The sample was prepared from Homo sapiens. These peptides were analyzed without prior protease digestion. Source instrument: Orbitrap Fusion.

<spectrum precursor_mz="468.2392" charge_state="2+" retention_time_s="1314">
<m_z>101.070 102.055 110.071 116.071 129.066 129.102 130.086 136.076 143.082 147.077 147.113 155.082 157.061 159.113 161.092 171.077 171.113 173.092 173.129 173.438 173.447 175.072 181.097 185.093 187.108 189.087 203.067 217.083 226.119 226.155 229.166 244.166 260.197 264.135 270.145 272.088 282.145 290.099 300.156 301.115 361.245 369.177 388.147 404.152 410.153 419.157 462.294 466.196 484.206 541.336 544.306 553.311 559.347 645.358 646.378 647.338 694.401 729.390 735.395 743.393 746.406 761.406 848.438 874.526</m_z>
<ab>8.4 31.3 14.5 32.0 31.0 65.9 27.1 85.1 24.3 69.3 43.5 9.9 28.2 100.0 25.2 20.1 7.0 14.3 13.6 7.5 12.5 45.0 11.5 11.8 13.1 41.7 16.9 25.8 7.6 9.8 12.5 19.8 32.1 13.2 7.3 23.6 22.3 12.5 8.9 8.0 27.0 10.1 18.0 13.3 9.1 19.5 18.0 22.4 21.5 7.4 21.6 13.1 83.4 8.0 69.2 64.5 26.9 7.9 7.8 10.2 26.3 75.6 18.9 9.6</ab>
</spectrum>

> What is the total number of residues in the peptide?
9 residues long.

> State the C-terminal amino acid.
K = lysine.

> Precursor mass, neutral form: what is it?
M = (m/z − 1.00728) × 2 = 934.464 Da.

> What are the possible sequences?
1. SSDSPTTLK - 0.99

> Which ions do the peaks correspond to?
129.102 y1-H2O, 130.086 y1-NH3, 147.077 a2, 147.113 y1, 157.061 b2-H2O, 175.072 b2, 260.197 y2, 272.088 b3-H2O, 282.145 int. PTT-H2O, 290.099 b3, 300.156 int. PTT, 361.245 y3, 462.294 y4, 541.336 y5-H2O, 559.347 y5, 646.378 y6, 743.393 y7-H2O, 761.406 y7, 848.438 y8